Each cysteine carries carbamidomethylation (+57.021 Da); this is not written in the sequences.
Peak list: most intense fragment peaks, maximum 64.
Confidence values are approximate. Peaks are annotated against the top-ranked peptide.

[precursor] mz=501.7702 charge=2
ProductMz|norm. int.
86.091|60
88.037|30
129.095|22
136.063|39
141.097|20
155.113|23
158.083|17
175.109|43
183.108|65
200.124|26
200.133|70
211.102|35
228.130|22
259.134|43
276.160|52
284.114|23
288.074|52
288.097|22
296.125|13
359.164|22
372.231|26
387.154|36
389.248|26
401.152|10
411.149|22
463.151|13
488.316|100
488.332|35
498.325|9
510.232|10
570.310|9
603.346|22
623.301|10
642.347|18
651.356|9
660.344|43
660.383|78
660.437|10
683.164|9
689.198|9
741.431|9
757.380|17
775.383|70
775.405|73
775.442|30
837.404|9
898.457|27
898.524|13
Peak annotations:
276.160: y2 +TR
389.248: y3 +I
488.316: y4 +V
603.346: y5 +D
775.405: y7 +DG
228.130: b2 +NL
259.134: y2-17
372.231: y3-17
642.347: y6-18
757.380: y7-18
Best hit: NLDGDVITR (confidence 0.98)
PTMs: none
Molecular formula: C41H71N13O16
Intensity explained: 28%
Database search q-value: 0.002
Measured neutral mass: 1001.526 Da

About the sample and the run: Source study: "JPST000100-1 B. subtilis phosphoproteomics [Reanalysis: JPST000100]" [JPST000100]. The sample was prepared from Bacillus subtilis. The sample: extract: phosphopeptide enrichment. For digestion, trypsin was used. Mass spectrometer: TripleTOF 5600.